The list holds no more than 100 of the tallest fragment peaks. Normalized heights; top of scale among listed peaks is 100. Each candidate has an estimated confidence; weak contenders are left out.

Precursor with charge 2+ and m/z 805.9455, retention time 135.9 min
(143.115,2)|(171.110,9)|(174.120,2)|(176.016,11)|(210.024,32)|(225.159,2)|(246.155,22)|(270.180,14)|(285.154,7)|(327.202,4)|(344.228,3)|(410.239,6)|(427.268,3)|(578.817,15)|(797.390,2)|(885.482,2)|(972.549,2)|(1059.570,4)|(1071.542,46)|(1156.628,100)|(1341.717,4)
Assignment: GLVGQPSGGTLLVADAR [fairly high]
Modifications: none | Chemical formula: C69H119N21O23 | Calculated monoisotopic mass: 1609.8788 Da | Backbone bonds with an ion: 7 of 16 | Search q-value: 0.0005 | Protein: Porphobilinogen deaminase (hemC, Q88RE5) | Position in protein: 261-277 | Organism: Pseudomonas putida | Residues whose order the peaks leave open: G1-L2, G8-D15, A16-R17
Fragment assignments:
y2+ +AR: 246.155
y10+: 972.549
y11+ +S: 1059.570
y12+ +P: 1156.628
y12++: 578.817
y14+ +GQ: 1341.717
b2+ +GL: 171.110
b3+ +V: 270.180
b4+ +G: 327.202
internal VGQ: 285.154

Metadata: Taxon: Pseudomonas putida KT2440. Sample conditions: strain: PaW85 (KT2440 isogenic); material: whole cells; genotype: wild type; medium: M9 glucose + casamino acids; time: mid-log phase. Proteins were subjected to digestion with trypsin. Tandem mass spectra were obtained on LTQ Orbitrap XL.